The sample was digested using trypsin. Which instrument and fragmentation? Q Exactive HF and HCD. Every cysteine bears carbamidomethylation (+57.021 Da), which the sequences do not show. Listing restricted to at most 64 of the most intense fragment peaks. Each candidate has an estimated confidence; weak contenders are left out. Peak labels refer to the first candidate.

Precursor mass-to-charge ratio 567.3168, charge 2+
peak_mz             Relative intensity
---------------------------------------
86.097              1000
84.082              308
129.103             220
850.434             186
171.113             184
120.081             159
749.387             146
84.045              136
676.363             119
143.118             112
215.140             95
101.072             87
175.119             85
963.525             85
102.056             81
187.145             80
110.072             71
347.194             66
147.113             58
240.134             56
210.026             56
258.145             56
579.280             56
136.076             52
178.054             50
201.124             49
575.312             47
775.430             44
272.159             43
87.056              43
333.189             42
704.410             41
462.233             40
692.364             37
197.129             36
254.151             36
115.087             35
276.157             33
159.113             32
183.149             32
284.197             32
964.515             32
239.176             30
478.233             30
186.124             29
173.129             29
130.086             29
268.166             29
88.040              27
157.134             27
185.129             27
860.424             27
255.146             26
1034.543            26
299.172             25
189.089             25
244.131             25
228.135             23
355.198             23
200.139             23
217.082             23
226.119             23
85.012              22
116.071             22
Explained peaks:
imm E-H2O: 84.045
imm K-NH3: 84.082
imm L/I: 86.097
imm E: 102.056
y1-H2O: 129.103
y1-NH3: 130.086
a2: 143.118
y1: 147.113
AL-CO internal: 157.134
b2: 171.113
AL internal: 185.129
LT-CO internal: 187.145
LT-H2O internal: 197.129
LT internal: 215.140
LTG-H2O internal: 254.151
y2-H2O: 258.145
LTG internal: 272.159
y2: 276.157
b3: 284.197
y3: 347.194
y4: 478.233
y5: 579.280
y6: 692.364
y7: 749.387
y8: 850.434
y9: 963.525
y10: 1034.543
Assignment: VALTGLTMAEK [99%]
Modifications: none | Theoretical neutral mass: 1132.6162 Da | Intensity explained: 67% | Neutral mass: 1132.619 Da | Order not shown by the fragments: none
Likely also present: KFQFGQSTVTLETGR (3+), giving y1 175.119, y3 333.189, y4 462.233, y5 575.312, y6 676.363, y7 775.430